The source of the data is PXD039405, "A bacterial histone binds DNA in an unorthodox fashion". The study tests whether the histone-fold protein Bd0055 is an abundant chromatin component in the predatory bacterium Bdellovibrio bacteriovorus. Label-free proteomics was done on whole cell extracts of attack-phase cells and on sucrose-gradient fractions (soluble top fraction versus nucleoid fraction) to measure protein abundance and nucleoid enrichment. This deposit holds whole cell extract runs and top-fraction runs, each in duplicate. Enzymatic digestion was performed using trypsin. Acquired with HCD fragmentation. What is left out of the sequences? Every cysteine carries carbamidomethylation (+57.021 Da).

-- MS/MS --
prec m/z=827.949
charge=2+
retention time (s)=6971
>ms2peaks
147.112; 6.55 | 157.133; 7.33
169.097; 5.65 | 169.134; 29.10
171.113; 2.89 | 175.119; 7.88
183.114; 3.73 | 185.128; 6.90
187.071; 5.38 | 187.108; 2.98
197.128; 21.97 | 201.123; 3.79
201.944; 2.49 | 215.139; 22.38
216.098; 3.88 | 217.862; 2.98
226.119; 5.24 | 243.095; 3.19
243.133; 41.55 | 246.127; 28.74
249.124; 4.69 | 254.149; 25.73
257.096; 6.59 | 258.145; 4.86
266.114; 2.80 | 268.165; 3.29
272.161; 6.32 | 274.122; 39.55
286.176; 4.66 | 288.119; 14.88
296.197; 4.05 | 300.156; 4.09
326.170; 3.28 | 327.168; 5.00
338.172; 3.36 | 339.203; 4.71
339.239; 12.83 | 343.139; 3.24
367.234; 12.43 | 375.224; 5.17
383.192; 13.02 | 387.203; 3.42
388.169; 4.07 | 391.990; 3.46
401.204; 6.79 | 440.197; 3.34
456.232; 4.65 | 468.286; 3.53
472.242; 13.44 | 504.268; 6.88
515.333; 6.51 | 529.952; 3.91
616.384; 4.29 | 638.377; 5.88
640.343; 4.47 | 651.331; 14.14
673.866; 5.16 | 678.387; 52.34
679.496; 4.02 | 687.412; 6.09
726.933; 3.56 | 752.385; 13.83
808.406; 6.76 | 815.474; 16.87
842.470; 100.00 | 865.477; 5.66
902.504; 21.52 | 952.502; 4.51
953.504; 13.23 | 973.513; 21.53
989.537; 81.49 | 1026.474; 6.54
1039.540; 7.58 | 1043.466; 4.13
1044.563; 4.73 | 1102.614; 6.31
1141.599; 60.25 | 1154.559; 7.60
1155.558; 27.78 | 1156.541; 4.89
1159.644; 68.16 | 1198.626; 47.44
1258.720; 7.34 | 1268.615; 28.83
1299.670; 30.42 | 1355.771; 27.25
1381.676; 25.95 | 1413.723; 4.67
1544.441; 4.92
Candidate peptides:
#1 IEITGPAMPTEVQLR [99%]
Elemental formula: C72H123N19O23S | Theoretical neutral mass: 1653.8760 Da | Intensity explained: 32% | Backbone bonds with an ion: 9 of 14 | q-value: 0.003 | Protein match: DUF4097 domain-containing protein (Bd2093, Q6MLC0) | Protein positions: 107-121 | Species: Bdellovibrio bacteriovorus
Explained peaks: 175.119 (y1); 215.139 (a2); 226.119 (int. GPA); 243.133 (b2); 254.149 (int. ITG-H2O); 272.161 (int. ITG); 327.168 (int. TGPA); 401.204 (int. EITG); 515.333 (y4); 842.470 (y7); 973.513 (y8); 1044.563 (y9); 1141.599 (y10); 1198.626 (y11); 1299.670 (y12)